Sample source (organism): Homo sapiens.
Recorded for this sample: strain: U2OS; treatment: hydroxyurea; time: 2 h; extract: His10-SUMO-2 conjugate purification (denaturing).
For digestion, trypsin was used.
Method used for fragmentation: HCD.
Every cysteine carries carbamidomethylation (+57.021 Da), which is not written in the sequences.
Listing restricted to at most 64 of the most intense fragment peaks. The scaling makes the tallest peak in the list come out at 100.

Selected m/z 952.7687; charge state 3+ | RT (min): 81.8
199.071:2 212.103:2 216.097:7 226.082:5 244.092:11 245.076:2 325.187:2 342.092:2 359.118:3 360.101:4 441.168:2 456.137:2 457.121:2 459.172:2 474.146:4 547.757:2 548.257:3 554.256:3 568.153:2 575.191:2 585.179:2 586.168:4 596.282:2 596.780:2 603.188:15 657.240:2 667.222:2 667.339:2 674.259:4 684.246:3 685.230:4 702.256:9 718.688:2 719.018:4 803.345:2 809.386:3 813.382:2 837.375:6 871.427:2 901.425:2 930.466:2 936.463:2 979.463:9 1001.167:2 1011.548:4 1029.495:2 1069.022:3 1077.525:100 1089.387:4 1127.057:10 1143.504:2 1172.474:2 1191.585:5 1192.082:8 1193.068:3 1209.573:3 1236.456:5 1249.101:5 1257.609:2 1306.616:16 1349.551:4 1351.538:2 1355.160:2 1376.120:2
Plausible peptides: {"NEDDEVPVGVEMAENTDNPLRCPVR isolated at M+1": "90%"}
Modified residues: only the fixed ones | Molecular formula: C116H187N35O45S2 | Calculated mass: 2854.2862 Da | Intensity explained: 75% | Species: Homo sapiens
Peak assignments:
| m/z | ion |
|---|---|
| 212.103 | int(NP) |
| 216.097 | a_2 |
| 226.082 | b_2-H2O |
| 244.092 | b_2 |
| 245.076 | int(ED) |
| 325.187 | int(NPL) |
| 342.092 | b_3-NH3 |
| 359.118 | b_3 |
| 360.101 | int(EDD) |
| 456.137 | b_4-H2O |
| 457.121 | b_4-NH3 |
| 459.172 | int(DDEV) |
| 474.146 | b_4 |
| 575.191 | a_5 |
| 585.179 | b_5-H2O |
| 586.168 | b_5-NH3 |
| 603.188 | b_5 |
| 674.259 | a_6 |
| 684.246 | b_6-H2O |
| 685.230 | b_6-NH3 |
| 702.256 | b_6 |
| 901.425 | y_15^2+ |
| 979.463 | y_17^2+ |
| 1011.548 | y_8 |
| 1069.022 | y_19-NH3^2+ |
| 1077.525 | y_19^2+ |
| 1127.057 | y_20^2+ |
| 1191.585 | y_21^2+ |
| 1192.082 | y_21^2+ iso1 |
| 1249.101 | y_22^2+ |
| 1306.616 | y_23^2+ |